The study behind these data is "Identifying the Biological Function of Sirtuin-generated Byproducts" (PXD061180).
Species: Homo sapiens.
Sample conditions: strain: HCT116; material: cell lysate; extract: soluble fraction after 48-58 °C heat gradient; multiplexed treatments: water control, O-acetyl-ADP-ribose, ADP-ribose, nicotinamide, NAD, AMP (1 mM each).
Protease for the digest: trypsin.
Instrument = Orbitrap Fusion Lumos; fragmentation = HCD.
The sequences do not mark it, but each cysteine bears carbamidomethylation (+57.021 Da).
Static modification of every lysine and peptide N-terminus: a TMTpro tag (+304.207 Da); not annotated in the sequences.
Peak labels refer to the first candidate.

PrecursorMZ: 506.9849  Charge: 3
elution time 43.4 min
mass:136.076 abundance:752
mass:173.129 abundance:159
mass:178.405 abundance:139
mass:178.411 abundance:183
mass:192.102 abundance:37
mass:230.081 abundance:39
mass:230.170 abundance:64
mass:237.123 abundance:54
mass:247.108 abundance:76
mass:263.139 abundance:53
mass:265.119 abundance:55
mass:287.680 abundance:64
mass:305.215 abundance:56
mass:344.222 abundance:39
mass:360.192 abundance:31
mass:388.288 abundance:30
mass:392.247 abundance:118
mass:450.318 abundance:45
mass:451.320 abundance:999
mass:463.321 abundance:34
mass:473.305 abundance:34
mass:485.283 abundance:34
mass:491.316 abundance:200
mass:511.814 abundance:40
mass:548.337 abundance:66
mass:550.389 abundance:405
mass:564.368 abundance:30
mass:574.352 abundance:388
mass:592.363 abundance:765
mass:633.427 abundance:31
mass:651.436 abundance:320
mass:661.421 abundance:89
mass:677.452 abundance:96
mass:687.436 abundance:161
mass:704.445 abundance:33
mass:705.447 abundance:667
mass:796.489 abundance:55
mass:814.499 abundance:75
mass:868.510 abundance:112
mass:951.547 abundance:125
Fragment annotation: 451.32 is y1 +K | 550.39 is y2 +V | 651.44 is y3 +T | 814.50 is y4 +Y | 392.25 is b1 +S | 491.32 is b2 +V | 592.36 is b3 +T | 705.45 is b4 +L | 868.51 is b5 +Y | 633.43 is y3-H2O | 796.49 is y4-H2O | 473.31 is b2-H2O | 574.35 is b3-H2O | 687.44 is b4-H2O | 951.55 is b6-H2O | 463.32 is a2 | 564.37 is a3 | 677.45 is a4 | 237.12 is internal YT-CO | 247.11 is internal YT-H2O | 265.12 is internal YT | 136.08 is imm. Y | 305.22 is intact tag
Call: SVTLYTVK (near certain)
Elemental formula: C58[13C]14H121N11[15N]4O19
Bonds covered: 7 of 7
Taxon: Homo sapiens
Precursor neutral mass: 1517.933 Da
Residues the ladder does not order: none